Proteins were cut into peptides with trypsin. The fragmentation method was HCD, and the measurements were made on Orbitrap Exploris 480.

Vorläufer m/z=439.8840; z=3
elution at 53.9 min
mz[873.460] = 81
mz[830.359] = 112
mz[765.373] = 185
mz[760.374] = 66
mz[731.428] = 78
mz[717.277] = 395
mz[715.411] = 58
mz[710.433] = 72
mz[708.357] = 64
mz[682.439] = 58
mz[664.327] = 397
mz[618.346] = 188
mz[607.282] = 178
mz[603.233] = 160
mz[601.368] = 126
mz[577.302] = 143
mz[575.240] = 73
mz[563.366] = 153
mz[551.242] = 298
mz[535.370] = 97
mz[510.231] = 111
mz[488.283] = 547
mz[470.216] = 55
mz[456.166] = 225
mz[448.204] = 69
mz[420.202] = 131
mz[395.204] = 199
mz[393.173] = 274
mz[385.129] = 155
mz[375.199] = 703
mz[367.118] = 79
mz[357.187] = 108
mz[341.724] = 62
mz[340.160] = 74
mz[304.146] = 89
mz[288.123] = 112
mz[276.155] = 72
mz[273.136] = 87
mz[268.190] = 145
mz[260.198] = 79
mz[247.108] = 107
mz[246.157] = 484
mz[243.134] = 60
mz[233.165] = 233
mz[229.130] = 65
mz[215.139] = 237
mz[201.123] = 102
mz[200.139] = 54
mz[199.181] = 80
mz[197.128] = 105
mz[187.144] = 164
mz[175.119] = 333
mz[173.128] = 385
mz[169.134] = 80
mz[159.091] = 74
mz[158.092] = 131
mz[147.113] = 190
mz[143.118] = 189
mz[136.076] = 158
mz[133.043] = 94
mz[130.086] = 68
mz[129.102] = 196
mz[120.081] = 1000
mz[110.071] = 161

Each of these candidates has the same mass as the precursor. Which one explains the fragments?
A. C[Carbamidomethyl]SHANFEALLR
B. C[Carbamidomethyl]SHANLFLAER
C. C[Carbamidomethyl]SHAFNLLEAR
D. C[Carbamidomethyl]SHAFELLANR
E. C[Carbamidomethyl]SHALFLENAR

C[Carbamidomethyl]SHAFNLLEAR, listed as C. The counts of b and y ions that match are 5 for A, 6 for B, 11 for C, 5 for D and 5 for E.

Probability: 99%
What each peak is:
mz,ion
175.119,y1
246.157,y2
375.199,y3
488.283,y4
601.368,y5
715.411,y6
385.129,b3
456.166,b4
603.233,b5
717.277,b6
830.359,b7
158.092,y1-17
229.130,y2-17
357.187,y3-18
367.118,b3-18
133.043,a1
575.240,a5
215.139,internal LE-28
243.134,internal LE
470.216,internal HAFN
110.071,H immonium
120.081,F immonium